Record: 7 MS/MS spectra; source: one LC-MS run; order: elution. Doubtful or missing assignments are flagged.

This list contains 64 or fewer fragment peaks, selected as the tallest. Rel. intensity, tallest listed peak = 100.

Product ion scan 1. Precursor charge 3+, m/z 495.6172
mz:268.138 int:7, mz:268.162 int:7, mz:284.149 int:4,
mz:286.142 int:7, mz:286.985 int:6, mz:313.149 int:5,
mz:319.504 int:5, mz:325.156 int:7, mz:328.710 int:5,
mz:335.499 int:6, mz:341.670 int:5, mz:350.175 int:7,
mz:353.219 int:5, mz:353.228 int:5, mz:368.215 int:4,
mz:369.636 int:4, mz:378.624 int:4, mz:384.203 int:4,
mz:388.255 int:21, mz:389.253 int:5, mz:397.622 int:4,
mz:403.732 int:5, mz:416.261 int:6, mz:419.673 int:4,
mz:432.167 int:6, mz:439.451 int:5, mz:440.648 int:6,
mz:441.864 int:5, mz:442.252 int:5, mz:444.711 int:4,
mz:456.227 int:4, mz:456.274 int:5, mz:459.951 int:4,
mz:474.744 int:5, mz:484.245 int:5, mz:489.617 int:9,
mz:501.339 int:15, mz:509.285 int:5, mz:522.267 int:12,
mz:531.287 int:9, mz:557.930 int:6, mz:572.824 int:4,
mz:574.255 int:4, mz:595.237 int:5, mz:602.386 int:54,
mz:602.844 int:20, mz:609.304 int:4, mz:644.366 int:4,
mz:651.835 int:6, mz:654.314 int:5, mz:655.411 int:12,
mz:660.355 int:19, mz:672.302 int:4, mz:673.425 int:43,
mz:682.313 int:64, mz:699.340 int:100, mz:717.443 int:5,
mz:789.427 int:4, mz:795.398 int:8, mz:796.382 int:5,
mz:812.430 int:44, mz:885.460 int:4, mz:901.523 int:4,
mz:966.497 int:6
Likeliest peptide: QRLED[Carbamidomethyl]LATLIQK (25%); else QRLE[Carbamidomethyl]DLATLIQK (20%); else [Carbamidomethyl]-QRLEDLATLIQK (15%)
Measured neutral mass: 1483.830 Da
Peak identities for the leading candidate:
mz:268.138 int:7 label:b2-NH3, mz:268.162 int:7 label:?, mz:284.149 int:4 label:?,
mz:286.142 int:7 label:?, mz:286.985 int:6 label:?, mz:313.149 int:5 label:?,
mz:319.504 int:5 label:?, mz:325.156 int:7 label:?, mz:328.710 int:5 label:?,
mz:335.499 int:6 label:?, mz:341.670 int:5 label:?, mz:350.175 int:7 label:b5(2+),
mz:353.219 int:5 label:?, mz:353.228 int:5 label:?, mz:368.215 int:4 label:?,
mz:369.636 int:4 label:?, mz:378.624 int:4 label:?, mz:384.203 int:4 label:?,
mz:388.255 int:21 label:y3, mz:389.253 int:5 label:?, mz:397.622 int:4 label:?,
mz:403.732 int:5 label:?, mz:416.261 int:6 label:?, mz:419.673 int:4 label:?,
mz:432.167 int:6 label:?, mz:439.451 int:5 label:?, mz:440.648 int:6 label:?,
mz:441.864 int:5 label:?, mz:442.252 int:5 label:?, mz:444.711 int:4 label:?,
mz:456.227 int:4 label:?, mz:456.274 int:5 label:?, mz:459.951 int:4 label:?,
mz:474.744 int:5 label:?, mz:484.245 int:5 label:b8-NH3(2+), mz:489.617 int:9 label:prec-H2O(3+),
mz:501.339 int:15 label:y4, mz:509.285 int:5 label:b4-H2O, mz:522.267 int:12 label:?,
mz:531.287 int:9 label:?, mz:557.930 int:6 label:?, mz:572.824 int:4 label:?,
mz:574.255 int:4 label:?, mz:595.237 int:5 label:?, mz:602.386 int:54 label:y5,
mz:602.844 int:20 label:?, mz:609.304 int:4 label:?, mz:644.366 int:4 label:?,
mz:651.835 int:6 label:?, mz:654.314 int:5 label:?, mz:655.411 int:12 label:y6-H2O,
mz:660.355 int:19 label:?, mz:672.302 int:4 label:?, mz:673.425 int:43 label:y6,
mz:682.313 int:64 label:b5-NH3, mz:699.340 int:100 label:b5, mz:717.443 int:5 label:?,
mz:789.427 int:4 label:?, mz:795.398 int:8 label:b6-NH3, mz:796.382 int:5 label:?,
mz:812.430 int:44 label:b6, mz:885.460 int:4 label:?, mz:901.523 int:4 label:?,
mz:966.497 int:6 label:b8-H2O

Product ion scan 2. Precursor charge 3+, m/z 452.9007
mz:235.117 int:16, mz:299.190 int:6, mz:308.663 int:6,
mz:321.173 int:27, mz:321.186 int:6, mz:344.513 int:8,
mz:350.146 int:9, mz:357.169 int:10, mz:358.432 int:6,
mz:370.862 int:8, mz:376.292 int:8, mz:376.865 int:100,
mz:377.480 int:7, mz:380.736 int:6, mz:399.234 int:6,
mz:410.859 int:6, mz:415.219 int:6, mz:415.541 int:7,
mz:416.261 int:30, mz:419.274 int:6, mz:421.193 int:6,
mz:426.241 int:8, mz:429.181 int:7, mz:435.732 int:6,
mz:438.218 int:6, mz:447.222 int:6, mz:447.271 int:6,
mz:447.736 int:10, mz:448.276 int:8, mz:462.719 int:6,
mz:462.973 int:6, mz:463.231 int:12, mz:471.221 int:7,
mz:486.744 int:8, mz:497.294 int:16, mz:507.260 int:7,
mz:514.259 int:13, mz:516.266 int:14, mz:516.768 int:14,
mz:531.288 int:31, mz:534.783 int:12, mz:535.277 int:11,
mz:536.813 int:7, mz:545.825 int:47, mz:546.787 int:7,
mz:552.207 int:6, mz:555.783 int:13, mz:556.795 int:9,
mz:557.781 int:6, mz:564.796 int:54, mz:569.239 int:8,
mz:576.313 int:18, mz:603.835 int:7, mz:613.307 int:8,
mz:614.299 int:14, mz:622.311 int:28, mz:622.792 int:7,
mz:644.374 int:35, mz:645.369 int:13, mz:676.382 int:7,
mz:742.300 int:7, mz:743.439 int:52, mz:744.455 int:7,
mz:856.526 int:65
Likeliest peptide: LDPHLVLDQLR and a calcium ion in place of two protons (+37.947 Da), position not fixed by the fragments (90%)
Measured neutral mass: 1355.680 Da
Peak identities:
mz:235.117 int:16 label:?, mz:299.190 int:6 label:?, mz:308.663 int:6 label:?,
mz:321.173 int:27 label:?, mz:321.186 int:6 label:?, mz:344.513 int:8 label:?,
mz:350.146 int:9 label:?, mz:357.169 int:10 label:b6(2+), mz:358.432 int:6 label:?,
mz:370.862 int:8 label:?, mz:376.292 int:8 label:?, mz:376.865 int:100 label:?,
mz:377.480 int:7 label:?, mz:380.736 int:6 label:?, mz:399.234 int:6 label:y3-NH3,
mz:410.859 int:6 label:?, mz:415.219 int:6 label:?, mz:415.541 int:7 label:?,
mz:416.261 int:30 label:y3, mz:419.274 int:6 label:?, mz:421.193 int:6 label:?,
mz:426.241 int:8 label:?, mz:429.181 int:7 label:?, mz:435.732 int:6 label:?,
mz:438.218 int:6 label:?, mz:447.222 int:6 label:prec-NH3(3+), mz:447.271 int:6 label:int. PHLV,
mz:447.736 int:10 label:?, mz:448.276 int:8 label:?, mz:462.719 int:6 label:?,
mz:462.973 int:6 label:?, mz:463.231 int:12 label:?, mz:471.221 int:7 label:b8(2+),
mz:486.744 int:8 label:?, mz:497.294 int:16 label:y8(2+), mz:507.260 int:7 label:?,
mz:514.259 int:13 label:y4-NH3, mz:516.266 int:14 label:?, mz:516.768 int:14 label:?,
mz:531.288 int:31 label:y4, mz:534.783 int:12 label:?, mz:535.277 int:11 label:?,
mz:536.813 int:7 label:y9-H2O(2+), mz:545.825 int:47 label:y9(2+), mz:546.787 int:7 label:?,
mz:552.207 int:6 label:?, mz:555.783 int:13 label:?, mz:556.795 int:9 label:?,
mz:557.781 int:6 label:?, mz:564.796 int:54 label:?, mz:569.239 int:8 label:?,
mz:576.313 int:18 label:?, mz:603.835 int:7 label:?, mz:613.307 int:8 label:y10-H2O(2+),
mz:614.299 int:14 label:?, mz:622.311 int:28 label:y10(2+), mz:622.792 int:7 label:?,
mz:644.374 int:35 label:y5, mz:645.369 int:13 label:?, mz:676.382 int:7 label:?,
mz:742.300 int:7 label:?, mz:743.439 int:52 label:y6, mz:744.455 int:7 label:?,
mz:856.526 int:65 label:y7

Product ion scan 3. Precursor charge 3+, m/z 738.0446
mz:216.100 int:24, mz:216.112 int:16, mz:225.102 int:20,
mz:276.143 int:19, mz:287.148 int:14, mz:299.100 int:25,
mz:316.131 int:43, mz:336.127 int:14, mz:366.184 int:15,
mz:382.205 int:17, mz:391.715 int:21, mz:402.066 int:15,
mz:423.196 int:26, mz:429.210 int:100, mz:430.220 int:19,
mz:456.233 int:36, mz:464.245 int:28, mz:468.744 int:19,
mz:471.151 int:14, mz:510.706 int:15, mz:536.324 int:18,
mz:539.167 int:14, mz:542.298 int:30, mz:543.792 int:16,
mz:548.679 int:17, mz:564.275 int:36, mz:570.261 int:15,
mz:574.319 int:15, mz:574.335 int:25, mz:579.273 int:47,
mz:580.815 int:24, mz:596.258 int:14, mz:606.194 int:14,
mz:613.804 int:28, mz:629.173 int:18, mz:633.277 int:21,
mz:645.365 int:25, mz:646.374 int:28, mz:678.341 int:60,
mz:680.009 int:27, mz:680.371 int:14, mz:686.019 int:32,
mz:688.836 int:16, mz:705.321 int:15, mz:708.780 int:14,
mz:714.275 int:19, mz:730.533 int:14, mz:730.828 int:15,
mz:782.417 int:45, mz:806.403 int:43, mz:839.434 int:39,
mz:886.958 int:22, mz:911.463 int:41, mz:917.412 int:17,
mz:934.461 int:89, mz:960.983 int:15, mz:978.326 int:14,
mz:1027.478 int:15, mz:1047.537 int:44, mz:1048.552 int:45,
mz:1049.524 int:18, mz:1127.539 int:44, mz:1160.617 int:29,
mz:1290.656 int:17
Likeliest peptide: GVHEVVFAFVTDEHAQGTLR (90%)
Calculated mass: 2211.1073 Da; Measured neutral mass: 2211.112 Da
Peak identities:
mz:216.100 int:24 label:?, mz:216.112 int:16 label:?, mz:225.102 int:20 label:?,
mz:276.143 int:19 label:b3-H2O, mz:287.148 int:14 label:?, mz:299.100 int:25 label:?,
mz:316.131 int:43 label:?, mz:336.127 int:14 label:?, mz:366.184 int:15 label:?,
mz:382.205 int:17 label:?, mz:391.715 int:21 label:y7(2+), mz:402.066 int:15 label:?,
mz:423.196 int:26 label:b4, mz:429.210 int:100 label:?, mz:430.220 int:19 label:?,
mz:456.233 int:36 label:y8(2+), mz:464.245 int:28 label:?, mz:468.744 int:19 label:?,
mz:471.151 int:14 label:?, mz:510.706 int:15 label:?, mz:536.324 int:18 label:?,
mz:539.167 int:14 label:?, mz:542.298 int:30 label:?, mz:543.792 int:16 label:?,
mz:548.679 int:17 label:?, mz:564.275 int:36 label:y10(2+), mz:570.261 int:15 label:?,
mz:574.319 int:15 label:?, mz:574.335 int:25 label:y5, mz:579.273 int:47 label:?,
mz:580.815 int:24 label:?, mz:596.258 int:14 label:?, mz:606.194 int:14 label:?,
mz:613.804 int:28 label:y11(2+), mz:629.173 int:18 label:?, mz:633.277 int:21 label:?,
mz:645.365 int:25 label:y6, mz:646.374 int:28 label:?, mz:678.341 int:60 label:y12-H2O(2+),
mz:680.009 int:27 label:?, mz:680.371 int:14 label:?, mz:686.019 int:32 label:?,
mz:688.836 int:16 label:?, mz:705.321 int:15 label:?, mz:708.780 int:14 label:?,
mz:714.275 int:19 label:?, mz:730.533 int:14 label:?, mz:730.828 int:15 label:?,
mz:782.417 int:45 label:y7, mz:806.403 int:43 label:?, mz:839.434 int:39 label:b8,
mz:886.958 int:22 label:y16-NH3(2+), mz:911.463 int:41 label:y8, mz:917.412 int:17 label:?,
mz:934.461 int:89 label:?, mz:960.983 int:15 label:?, mz:978.326 int:14 label:?,
mz:1027.478 int:15 label:?, mz:1047.537 int:44 label:?, mz:1048.552 int:45 label:?,
mz:1049.524 int:18 label:?, mz:1127.539 int:44 label:y10, mz:1160.617 int:29 label:?,
mz:1290.656 int:17 label:?

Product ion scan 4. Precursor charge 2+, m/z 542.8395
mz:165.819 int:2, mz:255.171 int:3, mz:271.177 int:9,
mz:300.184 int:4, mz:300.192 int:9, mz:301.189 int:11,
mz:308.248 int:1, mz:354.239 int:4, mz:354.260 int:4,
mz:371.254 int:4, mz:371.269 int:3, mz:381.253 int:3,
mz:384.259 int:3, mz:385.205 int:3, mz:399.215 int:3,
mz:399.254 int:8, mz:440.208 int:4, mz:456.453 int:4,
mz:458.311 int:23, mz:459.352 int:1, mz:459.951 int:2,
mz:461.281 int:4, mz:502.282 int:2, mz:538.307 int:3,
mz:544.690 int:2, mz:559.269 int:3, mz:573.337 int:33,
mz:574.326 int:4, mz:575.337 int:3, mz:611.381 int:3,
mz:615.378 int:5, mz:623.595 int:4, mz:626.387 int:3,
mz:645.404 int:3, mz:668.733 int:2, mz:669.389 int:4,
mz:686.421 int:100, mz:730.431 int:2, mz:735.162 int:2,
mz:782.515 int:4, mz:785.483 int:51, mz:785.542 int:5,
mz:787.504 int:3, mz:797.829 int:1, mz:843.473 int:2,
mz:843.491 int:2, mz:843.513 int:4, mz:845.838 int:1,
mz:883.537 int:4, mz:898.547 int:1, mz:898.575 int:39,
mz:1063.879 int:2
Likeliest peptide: SVLVIDGLLR (99%)
Calculated mass: 1083.6652 Da; Measured neutral mass: 1083.664 Da
Peak identities:
mz:165.819 int:2 label:?, mz:255.171 int:3 label:?, mz:271.177 int:9 label:y2-NH3,
mz:300.184 int:4 label:?, mz:300.192 int:9 label:b3, mz:301.189 int:11 label:?,
mz:308.248 int:1 label:?, mz:354.239 int:4 label:?, mz:354.260 int:4 label:?,
mz:371.254 int:4 label:?, mz:371.269 int:3 label:?, mz:381.253 int:3 label:b4-H2O,
mz:384.259 int:3 label:y3-NH3, mz:385.205 int:3 label:?, mz:399.215 int:3 label:?,
mz:399.254 int:8 label:?, mz:440.208 int:4 label:?, mz:456.453 int:4 label:?,
mz:458.311 int:23 label:y4, mz:459.352 int:1 label:?, mz:459.951 int:2 label:?,
mz:461.281 int:4 label:?, mz:502.282 int:2 label:?, mz:538.307 int:3 label:?,
mz:544.690 int:2 label:?, mz:559.269 int:3 label:?, mz:573.337 int:33 label:y5,
mz:574.326 int:4 label:?, mz:575.337 int:3 label:?, mz:611.381 int:3 label:?,
mz:615.378 int:5 label:?, mz:623.595 int:4 label:?, mz:626.387 int:3 label:?,
mz:645.404 int:3 label:?, mz:668.733 int:2 label:?, mz:669.389 int:4 label:y6-NH3,
mz:686.421 int:100 label:y6, mz:730.431 int:2 label:?, mz:735.162 int:2 label:?,
mz:782.515 int:4 label:?, mz:785.483 int:51 label:y7, mz:785.542 int:5 label:?,
mz:787.504 int:3 label:?, mz:797.829 int:1 label:?, mz:843.473 int:2 label:?,
mz:843.491 int:2 label:?, mz:843.513 int:4 label:?, mz:845.838 int:1 label:?,
mz:883.537 int:4 label:?, mz:898.547 int:1 label:?, mz:898.575 int:39 label:y8,
mz:1063.879 int:2 label:?

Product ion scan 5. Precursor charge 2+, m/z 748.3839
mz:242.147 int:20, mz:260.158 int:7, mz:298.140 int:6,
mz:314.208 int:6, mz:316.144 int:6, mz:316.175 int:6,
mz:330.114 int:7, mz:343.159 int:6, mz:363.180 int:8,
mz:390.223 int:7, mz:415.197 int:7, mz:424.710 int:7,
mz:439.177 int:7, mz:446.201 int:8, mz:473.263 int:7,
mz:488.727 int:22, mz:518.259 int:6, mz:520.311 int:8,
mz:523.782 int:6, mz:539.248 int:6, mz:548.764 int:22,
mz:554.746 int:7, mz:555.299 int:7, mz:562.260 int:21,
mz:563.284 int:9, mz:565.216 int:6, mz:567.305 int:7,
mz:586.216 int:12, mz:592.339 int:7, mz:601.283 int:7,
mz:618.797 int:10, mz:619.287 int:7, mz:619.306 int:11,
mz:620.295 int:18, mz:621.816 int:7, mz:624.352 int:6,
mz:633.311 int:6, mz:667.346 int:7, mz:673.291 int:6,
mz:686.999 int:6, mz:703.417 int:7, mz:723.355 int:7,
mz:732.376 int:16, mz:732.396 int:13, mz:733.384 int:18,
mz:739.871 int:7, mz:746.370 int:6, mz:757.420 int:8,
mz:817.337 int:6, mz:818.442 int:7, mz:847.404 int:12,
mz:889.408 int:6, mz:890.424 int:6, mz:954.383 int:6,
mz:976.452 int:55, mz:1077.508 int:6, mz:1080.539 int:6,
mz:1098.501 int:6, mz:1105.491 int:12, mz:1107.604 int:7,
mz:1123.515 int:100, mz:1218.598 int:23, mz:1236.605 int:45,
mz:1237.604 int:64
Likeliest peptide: HPAGQQLDEFLQL (99%)
Calculated mass: 1494.7467 Da; Measured neutral mass: 1494.753 Da
Peak identities:
mz:242.147 int:20 label:y2-H2O, mz:260.158 int:7 label:y2, mz:298.140 int:6 label:?,
mz:314.208 int:6 label:?, mz:316.144 int:6 label:?, mz:316.175 int:6 label:?,
mz:330.114 int:7 label:?, mz:343.159 int:6 label:?, mz:363.180 int:8 label:b4,
mz:390.223 int:7 label:?, mz:415.197 int:7 label:b8-H2O(2+), mz:424.710 int:7 label:?,
mz:439.177 int:7 label:?, mz:446.201 int:8 label:?, mz:473.263 int:7 label:?,
mz:488.727 int:22 label:b9(2+), mz:518.259 int:6 label:int. EFLQ, mz:520.311 int:8 label:y4,
mz:523.782 int:6 label:?, mz:539.248 int:6 label:?, mz:548.764 int:22 label:?,
mz:554.746 int:7 label:?, mz:555.299 int:7 label:?, mz:562.260 int:21 label:b10(2+),
mz:563.284 int:9 label:?, mz:565.216 int:6 label:?, mz:567.305 int:7 label:?,
mz:586.216 int:12 label:?, mz:592.339 int:7 label:?, mz:601.283 int:7 label:b6-H2O,
mz:618.797 int:10 label:b11(2+), mz:619.287 int:7 label:b6, mz:619.306 int:11 label:?,
mz:620.295 int:18 label:?, mz:621.816 int:7 label:?, mz:624.352 int:6 label:?,
mz:633.311 int:6 label:?, mz:667.346 int:7 label:?, mz:673.291 int:6 label:?,
mz:686.999 int:6 label:?, mz:703.417 int:7 label:?, mz:723.355 int:7 label:?,
mz:732.376 int:16 label:b7, mz:732.396 int:13 label:?, mz:733.384 int:18 label:?,
mz:739.871 int:7 label:prec-NH3(2+), mz:746.370 int:6 label:y6-H2O, mz:757.420 int:8 label:?,
mz:817.337 int:6 label:?, mz:818.442 int:7 label:?, mz:847.404 int:12 label:b8,
mz:889.408 int:6 label:?, mz:890.424 int:6 label:?, mz:954.383 int:6 label:?,
mz:976.452 int:55 label:b9, mz:1077.508 int:6 label:?, mz:1080.539 int:6 label:?,
mz:1098.501 int:6 label:?, mz:1105.491 int:12 label:b10-H2O, mz:1107.604 int:7 label:?,
mz:1123.515 int:100 label:b10, mz:1218.598 int:23 label:b11-H2O, mz:1236.605 int:45 label:b11,
mz:1237.604 int:64 label:b11+i

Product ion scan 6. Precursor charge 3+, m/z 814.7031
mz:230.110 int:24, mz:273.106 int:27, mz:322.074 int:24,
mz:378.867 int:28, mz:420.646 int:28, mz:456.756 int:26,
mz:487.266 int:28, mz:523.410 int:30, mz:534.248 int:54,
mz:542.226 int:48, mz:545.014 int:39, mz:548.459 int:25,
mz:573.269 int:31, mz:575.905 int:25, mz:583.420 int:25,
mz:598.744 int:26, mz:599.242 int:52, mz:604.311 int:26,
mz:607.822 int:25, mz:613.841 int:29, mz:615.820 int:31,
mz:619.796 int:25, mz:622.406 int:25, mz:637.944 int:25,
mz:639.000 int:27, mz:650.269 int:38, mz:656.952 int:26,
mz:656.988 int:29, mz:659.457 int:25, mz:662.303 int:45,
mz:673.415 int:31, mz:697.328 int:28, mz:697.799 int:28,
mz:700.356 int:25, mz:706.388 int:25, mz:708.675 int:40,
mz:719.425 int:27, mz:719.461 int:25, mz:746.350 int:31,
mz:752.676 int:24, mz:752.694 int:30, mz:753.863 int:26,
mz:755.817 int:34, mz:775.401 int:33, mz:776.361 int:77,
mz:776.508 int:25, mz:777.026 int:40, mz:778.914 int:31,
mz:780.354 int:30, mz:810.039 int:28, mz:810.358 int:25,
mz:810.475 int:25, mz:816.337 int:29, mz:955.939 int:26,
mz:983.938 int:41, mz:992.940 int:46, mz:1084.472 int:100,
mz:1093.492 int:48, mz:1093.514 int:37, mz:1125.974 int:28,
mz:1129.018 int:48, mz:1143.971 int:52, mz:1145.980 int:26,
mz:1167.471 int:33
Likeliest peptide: DAASLESQLQDTQELLQEETR with a calcium ion in place of two protons (+37.947 Da) (unlocalised) (40%)
Measured neutral mass: 2441.087 Da
Peak identities:
mz:230.110 int:24 label:a3, mz:273.106 int:27 label:?, mz:322.074 int:24 label:?,
mz:378.867 int:28 label:?, mz:420.646 int:28 label:?, mz:456.756 int:26 label:?,
mz:487.266 int:28 label:?, mz:523.410 int:30 label:?, mz:534.248 int:54 label:y4,
mz:542.226 int:48 label:?, mz:545.014 int:39 label:?, mz:548.459 int:25 label:?,
mz:573.269 int:31 label:?, mz:575.905 int:25 label:?, mz:583.420 int:25 label:?,
mz:598.744 int:26 label:?, mz:599.242 int:52 label:?, mz:604.311 int:26 label:?,
mz:607.822 int:25 label:?, mz:613.841 int:29 label:?, mz:615.820 int:31 label:?,
mz:619.796 int:25 label:?, mz:622.406 int:25 label:?, mz:637.944 int:25 label:?,
mz:639.000 int:27 label:?, mz:650.269 int:38 label:?, mz:656.952 int:26 label:?,
mz:656.988 int:29 label:?, mz:659.457 int:25 label:?, mz:662.303 int:45 label:y5,
mz:673.415 int:31 label:?, mz:697.328 int:28 label:?, mz:697.799 int:28 label:?,
mz:700.356 int:25 label:?, mz:706.388 int:25 label:?, mz:708.675 int:40 label:?,
mz:719.425 int:27 label:?, mz:719.461 int:25 label:?, mz:746.350 int:31 label:?,
mz:752.676 int:24 label:y19(3+), mz:752.694 int:30 label:?, mz:753.863 int:26 label:?,
mz:755.817 int:34 label:?, mz:775.401 int:33 label:y6, mz:776.361 int:77 label:y20(3+),
mz:776.508 int:25 label:?, mz:777.026 int:40 label:?, mz:778.914 int:31 label:?,
mz:780.354 int:30 label:?, mz:810.039 int:28 label:?, mz:810.358 int:25 label:?,
mz:810.475 int:25 label:?, mz:816.337 int:29 label:?, mz:955.939 int:26 label:?,
mz:983.938 int:41 label:y16-H2O(2+), mz:992.940 int:46 label:y16(2+), mz:1084.472 int:100 label:y18-NH3(2+),
mz:1093.492 int:48 label:?, mz:1093.514 int:37 label:?, mz:1125.974 int:28 label:?,
mz:1129.018 int:48 label:?, mz:1143.971 int:52 label:?, mz:1145.980 int:26 label:?,
mz:1167.471 int:33 label:?

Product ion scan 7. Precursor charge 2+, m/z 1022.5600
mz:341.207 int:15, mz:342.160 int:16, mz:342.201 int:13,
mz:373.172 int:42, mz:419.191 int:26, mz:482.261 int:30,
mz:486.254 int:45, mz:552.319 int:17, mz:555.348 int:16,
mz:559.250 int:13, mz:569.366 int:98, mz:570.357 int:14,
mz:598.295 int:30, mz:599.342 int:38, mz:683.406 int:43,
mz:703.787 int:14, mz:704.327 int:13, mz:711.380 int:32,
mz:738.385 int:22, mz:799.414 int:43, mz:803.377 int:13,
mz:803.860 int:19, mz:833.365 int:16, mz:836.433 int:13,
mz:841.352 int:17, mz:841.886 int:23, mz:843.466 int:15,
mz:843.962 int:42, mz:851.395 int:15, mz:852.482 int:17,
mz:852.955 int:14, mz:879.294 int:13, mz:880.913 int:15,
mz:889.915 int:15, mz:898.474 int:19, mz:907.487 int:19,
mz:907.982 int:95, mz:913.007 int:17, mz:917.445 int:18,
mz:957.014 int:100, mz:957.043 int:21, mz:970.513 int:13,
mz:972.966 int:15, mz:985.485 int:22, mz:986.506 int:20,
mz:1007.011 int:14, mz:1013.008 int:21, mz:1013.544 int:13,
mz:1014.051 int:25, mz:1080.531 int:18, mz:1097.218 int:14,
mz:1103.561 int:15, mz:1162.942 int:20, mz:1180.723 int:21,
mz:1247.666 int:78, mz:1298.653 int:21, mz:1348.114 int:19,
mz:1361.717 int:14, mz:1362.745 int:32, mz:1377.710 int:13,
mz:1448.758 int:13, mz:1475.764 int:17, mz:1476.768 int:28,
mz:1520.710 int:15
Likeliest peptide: HAFEIIHLLTGENPLQVL (75%)
Measured neutral mass: 2043.105 Da
Peak identities:
mz:341.207 int:15 label:?, mz:342.160 int:16 label:?, mz:342.201 int:13 label:y3-NH3,
mz:373.172 int:42 label:?, mz:419.191 int:26 label:?, mz:482.261 int:30 label:?,
mz:486.254 int:45 label:?, mz:552.319 int:17 label:?, mz:555.348 int:16 label:?,
mz:559.250 int:13 label:?, mz:569.366 int:98 label:y5, mz:570.357 int:14 label:?,
mz:598.295 int:30 label:b5, mz:599.342 int:38 label:?, mz:683.406 int:43 label:y6,
mz:703.787 int:14 label:?, mz:704.327 int:13 label:?, mz:711.380 int:32 label:b6,
mz:738.385 int:22 label:b13(2+), mz:799.414 int:43 label:?, mz:803.377 int:13 label:?,
mz:803.860 int:19 label:?, mz:833.365 int:16 label:?, mz:836.433 int:13 label:?,
mz:841.352 int:17 label:?, mz:841.886 int:23 label:?, mz:843.466 int:15 label:b15(2+),
mz:843.962 int:42 label:?, mz:851.395 int:15 label:?, mz:852.482 int:17 label:?,
mz:852.955 int:14 label:?, mz:879.294 int:13 label:?, mz:880.913 int:15 label:?,
mz:889.915 int:15 label:?, mz:898.474 int:19 label:b16-H2O(2+), mz:907.487 int:19 label:b16(2+),
mz:907.982 int:95 label:?, mz:913.007 int:17 label:?, mz:917.445 int:18 label:?,
mz:957.014 int:100 label:b17(2+), mz:957.043 int:21 label:?, mz:970.513 int:13 label:y9,
mz:972.966 int:15 label:?, mz:985.485 int:22 label:?, mz:986.506 int:20 label:?,
mz:1007.011 int:14 label:?, mz:1013.008 int:21 label:?, mz:1013.544 int:13 label:prec-H2O(2+),
mz:1014.051 int:25 label:prec-NH3(2+), mz:1080.531 int:18 label:?, mz:1097.218 int:14 label:?,
mz:1103.561 int:15 label:?, mz:1162.942 int:20 label:?, mz:1180.723 int:21 label:?,
mz:1247.666 int:78 label:?, mz:1298.653 int:21 label:?, mz:1348.114 int:19 label:?,
mz:1361.717 int:14 label:b12, mz:1362.745 int:32 label:?, mz:1377.710 int:13 label:?,
mz:1448.758 int:13 label:?, mz:1475.764 int:17 label:b13, mz:1476.768 int:28 label:b13+i,
mz:1520.710 int:15 label:?

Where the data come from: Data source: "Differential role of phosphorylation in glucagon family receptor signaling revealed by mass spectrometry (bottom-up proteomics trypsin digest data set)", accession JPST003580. This one is from Homo sapiens. Recorded for this sample: strain: FreeStyle 293-F; material: cells; treatment: vehicle (DMSO); time: 10 min. Digestion enzyme: trypsin.